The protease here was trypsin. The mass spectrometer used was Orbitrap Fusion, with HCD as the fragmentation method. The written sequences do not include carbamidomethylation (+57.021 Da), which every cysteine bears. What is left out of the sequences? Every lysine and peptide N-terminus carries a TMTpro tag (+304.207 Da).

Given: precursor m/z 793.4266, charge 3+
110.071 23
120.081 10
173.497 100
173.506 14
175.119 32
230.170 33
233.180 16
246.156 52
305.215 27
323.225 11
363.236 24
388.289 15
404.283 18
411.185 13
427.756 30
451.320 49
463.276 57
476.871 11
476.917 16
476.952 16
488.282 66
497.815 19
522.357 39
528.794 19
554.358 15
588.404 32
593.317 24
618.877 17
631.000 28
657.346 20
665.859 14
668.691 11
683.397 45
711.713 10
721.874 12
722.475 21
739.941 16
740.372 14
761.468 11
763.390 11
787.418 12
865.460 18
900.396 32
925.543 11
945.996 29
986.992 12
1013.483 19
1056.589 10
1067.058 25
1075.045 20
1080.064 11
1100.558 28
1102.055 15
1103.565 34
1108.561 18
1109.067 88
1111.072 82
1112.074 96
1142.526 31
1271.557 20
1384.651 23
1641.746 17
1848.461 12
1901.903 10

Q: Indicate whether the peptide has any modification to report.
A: Negative.

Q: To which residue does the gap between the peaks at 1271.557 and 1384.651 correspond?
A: The distance between the peaks is 113.094, which fits the residue mass of leucine or isoleucine (L/I), 113.084.

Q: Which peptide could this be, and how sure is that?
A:
* KQELEEICHDLEAR [confident]

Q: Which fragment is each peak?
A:
- Imm-H, 110.07
- y1, 175.12
- y2, 246.16
- intact tag, 305.22
- y4, 488.28
- b3^2, 497.82
- b4^2, 554.36
- b5^2, 618.88
- b6^2, 683.40
- b7^2, 739.94
- y6, 740.37
- precursor-H2O^3, 787.42
- y7, 900.40
- b10^2, 946.00
- y8, 1013.48
- b12^2, 1067.06
- y9, 1142.53
- y10, 1271.56
- y11, 1384.65
- y13, 1641.75

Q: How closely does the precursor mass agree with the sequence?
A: Calc. m/z 793.4258, error +1.0 ppm.

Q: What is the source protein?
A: Myosin-9 (Myh9, Q8VDD5), residues 910 to 923.

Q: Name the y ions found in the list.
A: y1, y2, y4, y6, y7, y8, y9, y10, y11 and y13.

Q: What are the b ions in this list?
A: b3, b4, b5, b6, b7, b10 and b12.